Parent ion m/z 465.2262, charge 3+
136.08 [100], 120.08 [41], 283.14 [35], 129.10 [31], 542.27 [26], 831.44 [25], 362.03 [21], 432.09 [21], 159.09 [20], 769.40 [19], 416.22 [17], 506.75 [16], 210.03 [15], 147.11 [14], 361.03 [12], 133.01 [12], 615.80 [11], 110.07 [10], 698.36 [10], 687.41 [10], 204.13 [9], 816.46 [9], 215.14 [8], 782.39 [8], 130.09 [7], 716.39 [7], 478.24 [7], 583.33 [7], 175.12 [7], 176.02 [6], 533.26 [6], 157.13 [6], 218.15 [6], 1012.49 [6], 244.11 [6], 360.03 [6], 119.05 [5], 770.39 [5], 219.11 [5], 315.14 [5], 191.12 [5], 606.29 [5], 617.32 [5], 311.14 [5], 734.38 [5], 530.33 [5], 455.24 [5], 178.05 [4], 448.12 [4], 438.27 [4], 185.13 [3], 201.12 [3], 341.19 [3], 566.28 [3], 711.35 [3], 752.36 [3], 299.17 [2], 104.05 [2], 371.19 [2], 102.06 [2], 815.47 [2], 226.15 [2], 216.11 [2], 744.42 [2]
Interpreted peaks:
147.11 → y1 +K
204.13 → y2 +G
341.19 → y3 +H
455.24 → y4 +N
583.33 → y5 +K
698.36 → y6 +D
769.40 → y7 +A
478.24 → y8++ +W
1012.49 → y9 +G
506.75 → y9++
542.27 → y10++ +A
615.80 → y11++ +F
311.14 → b2 +YF
129.10 → y1-H2O
130.09 → y1-NH3
752.36 → y7-NH3
533.26 → y10-H2O++
283.14 → a2
191.12 → FA-CO internal
216.11 → GW-CO internal
219.11 → FA internal
244.11 → GW internal
315.14 → AGW internal
110.07 → imm(H)
120.08 → imm(F)
136.08 → imm(Y)
159.09 → imm(W)
Call: YFAGWADKNHGK (near certain, 99%)
Modifications: none; Elemental formula: C65H88N18O17; Precursor error: -0.5 ppm; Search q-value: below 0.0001; Residues whose order the peaks leave open: none

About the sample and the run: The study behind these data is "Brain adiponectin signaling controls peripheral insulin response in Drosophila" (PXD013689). The sample under study is from Drosophila melanogaster. Recorded for this sample: material: whole larvae lysate; extract: anti-Myc immunoprecipitation. Digestion was done with trypsin. Instrument of acquisition: Q Exactive.